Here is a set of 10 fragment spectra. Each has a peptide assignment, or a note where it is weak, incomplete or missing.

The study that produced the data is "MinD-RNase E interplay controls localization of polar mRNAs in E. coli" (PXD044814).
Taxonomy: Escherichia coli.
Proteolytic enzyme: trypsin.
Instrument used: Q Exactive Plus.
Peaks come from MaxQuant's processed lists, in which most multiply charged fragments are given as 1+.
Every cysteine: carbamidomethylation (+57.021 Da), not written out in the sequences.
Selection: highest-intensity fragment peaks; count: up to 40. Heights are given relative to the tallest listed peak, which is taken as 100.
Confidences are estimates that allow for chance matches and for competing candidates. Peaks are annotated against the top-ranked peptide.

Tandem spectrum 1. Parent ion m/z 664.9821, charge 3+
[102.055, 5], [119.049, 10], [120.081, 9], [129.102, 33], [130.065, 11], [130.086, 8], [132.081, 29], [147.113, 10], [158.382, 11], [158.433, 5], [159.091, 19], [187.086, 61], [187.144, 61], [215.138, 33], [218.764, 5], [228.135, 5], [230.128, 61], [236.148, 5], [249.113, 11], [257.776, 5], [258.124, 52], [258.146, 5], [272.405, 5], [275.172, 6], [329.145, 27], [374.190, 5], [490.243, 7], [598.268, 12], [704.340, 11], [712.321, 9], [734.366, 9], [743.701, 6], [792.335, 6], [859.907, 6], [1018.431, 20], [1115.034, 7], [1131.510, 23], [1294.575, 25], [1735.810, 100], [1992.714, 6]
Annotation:
| m/z | ion |
|---|---|
| 147.113 | y1 |
| 275.172 | y2 |
| 1018.431 | y8 |
| 1131.510 | y9 |
| 1294.575 | y10 |
| 704.340 | y11²⁺ |
| 1735.810 | y14 |
| 258.124 | b2 |
| 129.102 | y1-H2O |
| 130.086 | y1-NH3 |
| 258.146 | y2-NH3 |
| 859.907 | y14-NH3²⁺ |
| 230.128 | a2 |
| 228.135 | int(VQ) |
| 329.145 | int(AEQ) |
| 102.055 | immonium E |
| 159.091 | immonium W |
Sequence: AWAEQLYLSMCHEVQK (0.90)
Mods: only the fixed ones
Chemical formula: C88H133N23O26S2
Bond coverage: 7 of 15
Source protein: Biosynthetic arginine decarboxylase (speA, Q8XCX9)
Protein positions: 446-461
Precursor neutral mass: 1991.924 Da

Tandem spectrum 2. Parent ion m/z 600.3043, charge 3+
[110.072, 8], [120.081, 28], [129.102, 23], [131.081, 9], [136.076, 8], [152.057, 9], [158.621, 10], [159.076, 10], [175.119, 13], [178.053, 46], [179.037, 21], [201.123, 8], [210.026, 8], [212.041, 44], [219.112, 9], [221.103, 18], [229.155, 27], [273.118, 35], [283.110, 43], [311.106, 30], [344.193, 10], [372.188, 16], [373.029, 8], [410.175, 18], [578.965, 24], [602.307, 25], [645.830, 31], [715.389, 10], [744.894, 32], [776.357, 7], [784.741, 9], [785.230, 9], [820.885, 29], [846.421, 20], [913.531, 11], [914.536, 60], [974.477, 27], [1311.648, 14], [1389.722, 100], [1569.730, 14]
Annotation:
| m/z | ion |
|---|---|
| 175.119 | y1 |
| 602.307 | y5 |
| 715.389 | y6 |
| 846.421 | y7 |
| 974.477 | y8 |
| 645.830 | y11²⁺ |
| 1389.722 | y12 |
| 744.894 | y13²⁺ |
| 311.106 | b2 |
| 410.175 | b3 |
| 1311.648 | b11 |
| 283.110 | a2 |
| 136.076 | immonium Y |
Sequence: M(+15.99)YVVSTKQMLNNAQR (0.99)
Mods: oxidation on M1
Chemical formula: C75H127N23O24S2
Bond coverage: 9 of 14
Source protein: D-tagatose-1,6-bisphosphate aldolase subunit GatY (gatY, Q8X4R2)
Protein positions: 1-15
Precursor neutral mass: 1797.891 Da

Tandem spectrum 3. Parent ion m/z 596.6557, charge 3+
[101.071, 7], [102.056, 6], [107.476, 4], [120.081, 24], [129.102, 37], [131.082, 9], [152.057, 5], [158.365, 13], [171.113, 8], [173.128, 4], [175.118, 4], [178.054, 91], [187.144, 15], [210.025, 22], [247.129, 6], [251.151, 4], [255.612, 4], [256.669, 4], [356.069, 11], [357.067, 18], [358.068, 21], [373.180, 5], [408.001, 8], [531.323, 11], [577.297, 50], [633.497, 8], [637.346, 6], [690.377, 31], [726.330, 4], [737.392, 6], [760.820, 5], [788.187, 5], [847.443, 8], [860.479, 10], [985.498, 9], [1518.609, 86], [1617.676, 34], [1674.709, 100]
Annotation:
| m/z | ion |
|---|---|
| 175.118 | y1 |
| 577.297 | y5 |
| 690.377 | y6 |
| 860.479 | y8 |
| 985.498 | b10 |
| 131.082 | a2 |
| 101.071 | immonium Q |
| 102.056 | immonium E |
Sequence: SAQAAKEIEGLISESVR (0.90)
Mods: none
Chemical formula: C75H130N22O28
Bond coverage: 5 of 16
Source protein: Methyl-accepting chemotaxis protein III (trg, P05704)
Protein positions: 418-434
Precursor neutral mass: 1786.945 Da

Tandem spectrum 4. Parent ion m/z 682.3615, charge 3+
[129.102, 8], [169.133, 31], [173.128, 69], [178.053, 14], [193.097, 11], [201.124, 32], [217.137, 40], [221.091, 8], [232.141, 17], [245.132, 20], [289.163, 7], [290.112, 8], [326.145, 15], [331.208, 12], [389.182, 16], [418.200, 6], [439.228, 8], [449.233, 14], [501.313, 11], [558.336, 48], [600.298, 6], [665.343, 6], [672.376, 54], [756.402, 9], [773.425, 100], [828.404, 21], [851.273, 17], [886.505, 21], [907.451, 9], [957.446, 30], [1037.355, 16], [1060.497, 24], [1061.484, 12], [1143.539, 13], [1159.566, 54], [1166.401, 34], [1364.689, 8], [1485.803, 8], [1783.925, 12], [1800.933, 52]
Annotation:
| m/z | ion |
|---|---|
| 232.141 | y2 |
| 331.208 | y3 |
| 501.313 | y5 |
| 558.336 | y6 |
| 672.376 | y7 |
| 773.425 | y8 |
| 886.505 | y9 |
| 1485.803 | y15 |
| 1800.933 | y18 |
| 245.132 | b2 |
| 1060.497 | b10 |
| 1159.566 | b11 |
| 756.402 | y8-NH3 |
| 1783.925 | y18-NH3 |
| 217.137 | a2 |
| 173.128 | int(SI-CO) |
| 201.124 | int(SI) |
Sequence: LMDSIAKGDEVLTNGGLVGR (0.99)
Mods: none
Chemical formula: C86H149N25O30S
Bond coverage: 10 of 19
Source protein: Sec translocon accessory complex subunit YajC (yajC, P0ADZ9)
Protein positions: 52-71
Precursor neutral mass: 2044.063 Da

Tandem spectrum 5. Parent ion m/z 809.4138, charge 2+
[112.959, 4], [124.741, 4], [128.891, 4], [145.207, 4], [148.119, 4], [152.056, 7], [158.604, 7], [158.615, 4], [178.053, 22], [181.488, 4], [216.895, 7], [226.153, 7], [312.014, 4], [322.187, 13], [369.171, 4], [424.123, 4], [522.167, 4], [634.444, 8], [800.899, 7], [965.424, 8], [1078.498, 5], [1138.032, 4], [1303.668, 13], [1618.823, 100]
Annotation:
| m/z | ion |
|---|---|
| 322.187 | y2 |
| 965.424 | y8 |
| 1078.498 | y9 |
| 1303.668 | y11 |
| 800.899 | parent-NH3²⁺ |
Sequence: ISNPKIEENVGDFR (0.90)
Mods: none
Chemical formula: C70H112N20O24
Bond coverage: 4 of 13
Source protein: Prophage bactoprenol glucosyl transferase homolog (yfdH, P77293)
Protein positions: 144-157
Precursor neutral mass: 1616.813 Da

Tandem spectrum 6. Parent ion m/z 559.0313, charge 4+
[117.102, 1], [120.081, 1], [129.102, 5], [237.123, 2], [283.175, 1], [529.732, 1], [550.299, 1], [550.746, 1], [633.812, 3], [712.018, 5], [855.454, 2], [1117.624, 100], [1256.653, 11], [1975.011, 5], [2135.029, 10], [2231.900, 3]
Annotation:
| m/z | ion |
|---|---|
| 1256.653 | y11 |
| 712.018 | y18³⁺ |
| 129.102 | y1-H2O |
| 120.081 | immonium F |
Sequence: VCNRTQFAPGKNVEQVEEK (0.60)
Precursor neutral mass: 2232.096 Da

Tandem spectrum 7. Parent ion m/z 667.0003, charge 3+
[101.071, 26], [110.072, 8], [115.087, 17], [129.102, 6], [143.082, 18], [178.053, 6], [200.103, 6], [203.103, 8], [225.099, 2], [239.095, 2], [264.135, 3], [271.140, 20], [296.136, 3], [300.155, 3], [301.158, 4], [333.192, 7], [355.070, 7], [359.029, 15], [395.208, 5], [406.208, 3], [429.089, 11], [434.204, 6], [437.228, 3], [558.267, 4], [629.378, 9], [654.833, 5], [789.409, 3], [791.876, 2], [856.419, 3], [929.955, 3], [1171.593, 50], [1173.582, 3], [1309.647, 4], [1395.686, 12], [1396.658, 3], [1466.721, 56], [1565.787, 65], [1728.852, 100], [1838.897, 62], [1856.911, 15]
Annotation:
| m/z | ion |
|---|---|
| 333.192 | y2 |
| 629.378 | y5 |
| 789.409 | y6 |
| 395.208 | y6²⁺ |
| 1171.593 | y10 |
| 654.833 | y11²⁺ |
| 1395.686 | y12 |
| 1466.721 | y13 |
| 1565.787 | y14 |
| 1728.852 | y15 |
| 1856.911 | y16 |
| 143.082 | b2 |
| 271.140 | b3 |
| 434.204 | b4 |
| 129.102 | y1-H2O |
| 856.419 | y15-NH3²⁺ |
| 1838.897 | y16-H2O |
| 115.087 | a2 |
| 406.208 | a4 |
| 200.103 | int(AQ) |
| 225.099 | int(SH) |
| 296.136 | int(ASH) |
| 101.071 | immonium Q |
| 110.072 | immonium H |
Sequence: AAQYVASHPGEVCPAKWK (0.99)
Mods: only the fixed ones
Chemical formula: C90H135N25O25S
Bond coverage: 10 of 17
Source protein: Alkyl hydroperoxide reductase C (ahpC, P0AE10)
Protein positions: 154-171
Precursor neutral mass: 1997.979 Da

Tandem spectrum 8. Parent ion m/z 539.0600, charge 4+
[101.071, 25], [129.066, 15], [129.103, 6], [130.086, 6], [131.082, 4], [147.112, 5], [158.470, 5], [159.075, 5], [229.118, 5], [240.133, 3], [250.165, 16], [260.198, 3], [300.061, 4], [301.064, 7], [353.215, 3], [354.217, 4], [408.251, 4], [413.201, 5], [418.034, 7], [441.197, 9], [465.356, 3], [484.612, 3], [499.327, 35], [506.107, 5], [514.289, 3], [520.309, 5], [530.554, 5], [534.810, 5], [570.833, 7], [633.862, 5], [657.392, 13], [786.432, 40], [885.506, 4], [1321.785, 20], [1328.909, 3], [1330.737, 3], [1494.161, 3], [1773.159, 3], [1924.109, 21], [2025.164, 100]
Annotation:
| m/z | ion |
|---|---|
| 147.112 | y1 |
| 131.082 | y2²⁺ |
| 2025.164 | y19 |
| 129.103 | y1-H2O |
| 130.086 | y1-NH3 |
| 101.071 | a1 |
| 534.810 | parent-NH3⁴⁺ |
Sequence: QPVKALILRSYGVGNAPQNK (0.60)
Precursor neutral mass: 2152.211 Da

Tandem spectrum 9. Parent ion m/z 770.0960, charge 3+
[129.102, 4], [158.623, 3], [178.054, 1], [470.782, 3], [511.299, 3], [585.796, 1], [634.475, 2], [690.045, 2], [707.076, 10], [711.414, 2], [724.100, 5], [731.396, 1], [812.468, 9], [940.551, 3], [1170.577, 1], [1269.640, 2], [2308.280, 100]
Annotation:
| m/z | ion |
|---|---|
| 511.299 | y5 |
| 711.414 | y7 |
| 812.468 | y8 |
| 940.551 | y9 |
| 470.782 | y9²⁺ |
| 1170.577 | b10 |
| 585.796 | b10²⁺ |
| 1269.640 | b11 |
| 2308.280 | parent |
Sequence: IQQQQRETSAVVKTVTPAAPR (0.90)
Mods: none
Chemical formula: C98H170N32O32
Bond coverage: 6 of 20
Source protein: Methyl-accepting chemotaxis protein I (tsr, P02942)
Protein positions: 517-537
Precursor neutral mass: 2307.266 Da

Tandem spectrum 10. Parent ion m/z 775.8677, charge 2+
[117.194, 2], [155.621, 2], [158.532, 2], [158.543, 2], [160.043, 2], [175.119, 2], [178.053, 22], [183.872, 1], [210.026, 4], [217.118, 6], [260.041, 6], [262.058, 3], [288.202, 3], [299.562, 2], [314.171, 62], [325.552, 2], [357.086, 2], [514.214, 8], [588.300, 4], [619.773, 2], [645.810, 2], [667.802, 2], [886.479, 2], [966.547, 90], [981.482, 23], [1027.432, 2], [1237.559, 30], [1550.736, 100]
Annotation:
| m/z | ion |
|---|---|
| 175.119 | y1 |
| 1237.559 | y11 |
| 314.171 | b3 |
| 1550.736 | parent |
Sequence: LAEAINAEFADACR (0.60)
Precursor neutral mass: 1549.721 Da